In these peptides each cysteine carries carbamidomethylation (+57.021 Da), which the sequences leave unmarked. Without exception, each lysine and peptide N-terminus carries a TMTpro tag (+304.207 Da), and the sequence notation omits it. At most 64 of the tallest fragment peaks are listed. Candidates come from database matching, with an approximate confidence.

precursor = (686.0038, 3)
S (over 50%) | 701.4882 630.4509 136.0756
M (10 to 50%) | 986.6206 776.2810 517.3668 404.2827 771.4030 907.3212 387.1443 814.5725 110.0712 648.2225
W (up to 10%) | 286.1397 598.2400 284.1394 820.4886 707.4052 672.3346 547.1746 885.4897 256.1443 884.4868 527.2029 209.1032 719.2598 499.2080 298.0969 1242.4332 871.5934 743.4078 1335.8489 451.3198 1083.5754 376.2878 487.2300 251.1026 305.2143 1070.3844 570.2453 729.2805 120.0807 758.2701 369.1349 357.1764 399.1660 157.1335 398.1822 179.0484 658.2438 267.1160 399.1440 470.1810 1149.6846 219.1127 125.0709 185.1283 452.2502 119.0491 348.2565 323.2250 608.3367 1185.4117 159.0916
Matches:
- VILALGDYMGATCHAC (prob. 0.99)
Calculated monoisotopic mass: 2054.9912 Da; Matched intensity: 75%; Precursor neutral mass: 2054.990 Da; Peptide ends: one end was not made by the enzyme; Residues the ladder does not order: H14-A15
Assignments: {"Imm-H": 110.0712, "Imm-Y": 136.0756, "internal-LA-CO": 157.1335, "y(1)": 179.0484, "internal-LA": 185.1283, "internal-HA": 209.1032, "internal-LGD": 286.1397, "internal-CH": 298.0969, "cleaved tag": 305.2143, "internal-ALGD": 357.1764, "y(3)-H2O": 369.1349, "a(1)": 376.2878, "y(3)": 387.1443, "internal-TCH": 399.1440, "b(1)": 404.2827, "internal-ATCH": 470.1810, "b(2)": 517.3668, "y(4)": 547.1746, "b(3)": 630.4509, "y(5)": 648.2225, "b(4)": 701.4882, "y(6)": 719.2598, "y(7)-H2O": 758.2701, "y(7)": 776.2810, "b(5)": 814.5725, "b(6)": 871.5934, "y(8)": 907.3212, "b(7)": 986.6206, "y(9)": 1070.3844, "b(8)": 1149.6846, "y(10)": 1185.4117, "y(11)": 1242.4332}

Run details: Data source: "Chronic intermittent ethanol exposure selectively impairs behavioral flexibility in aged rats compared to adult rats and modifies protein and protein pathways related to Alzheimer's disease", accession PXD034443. Organism: Rattus norvegicus. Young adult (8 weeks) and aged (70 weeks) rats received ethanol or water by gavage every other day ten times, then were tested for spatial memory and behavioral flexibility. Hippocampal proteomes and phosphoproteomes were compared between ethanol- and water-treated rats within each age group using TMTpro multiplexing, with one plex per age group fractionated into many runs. Recorded for this sample: material: hippocampus; time: aged (70 weeks old at start); tmt mix: ethanol gavage and water gavage rats; fraction: 16. Proteolysis: trypsin. For these measurements the instrument was Q Exactive HF.